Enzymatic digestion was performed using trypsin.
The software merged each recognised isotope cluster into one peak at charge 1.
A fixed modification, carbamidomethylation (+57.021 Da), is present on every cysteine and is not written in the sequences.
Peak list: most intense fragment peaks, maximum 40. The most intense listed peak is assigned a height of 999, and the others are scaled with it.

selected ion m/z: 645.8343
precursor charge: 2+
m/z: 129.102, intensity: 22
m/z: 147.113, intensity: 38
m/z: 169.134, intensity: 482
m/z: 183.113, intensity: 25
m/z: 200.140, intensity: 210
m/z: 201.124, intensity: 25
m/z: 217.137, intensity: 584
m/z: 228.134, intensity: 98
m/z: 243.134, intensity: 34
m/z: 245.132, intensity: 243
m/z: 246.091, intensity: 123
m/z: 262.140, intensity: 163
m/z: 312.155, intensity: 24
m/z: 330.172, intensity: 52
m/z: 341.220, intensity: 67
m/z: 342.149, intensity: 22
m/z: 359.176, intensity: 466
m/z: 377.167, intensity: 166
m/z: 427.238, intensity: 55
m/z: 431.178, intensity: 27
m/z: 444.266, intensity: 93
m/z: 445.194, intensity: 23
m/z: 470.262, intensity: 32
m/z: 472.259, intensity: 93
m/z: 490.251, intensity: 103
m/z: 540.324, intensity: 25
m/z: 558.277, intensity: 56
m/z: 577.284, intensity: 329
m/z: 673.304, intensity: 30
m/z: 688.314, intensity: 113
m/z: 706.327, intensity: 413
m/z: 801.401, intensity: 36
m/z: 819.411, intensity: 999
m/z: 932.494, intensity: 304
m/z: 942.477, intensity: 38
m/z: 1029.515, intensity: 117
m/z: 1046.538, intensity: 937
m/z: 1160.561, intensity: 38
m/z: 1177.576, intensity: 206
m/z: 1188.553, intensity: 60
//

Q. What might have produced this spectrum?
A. {"LMNILESLDDK": "secure"}

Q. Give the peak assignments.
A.
819.411  y7
1046.538  y9
217.137  a2
359.176  b3
706.327  y6
577.284  y5
932.494  y8
245.132  b2
200.140  internal-NI-CO
1177.576  y10
377.167  y3
262.140  y2
246.091  internal-MN
688.314  y6-H2O
490.251  y4
228.134  internal-NI
472.259  b4
444.266  a4
341.220  internal-NIL
147.113  y1
1160.561  y10-NH3
801.401  y7-H2O
243.134  internal-LE
470.262  internal-NILE
431.178  internal-SLDD
201.124  internal-SL
183.113  internal-SL-H2O
445.194  internal-ESLD
129.102  y1-H2O
342.149  b3-NH3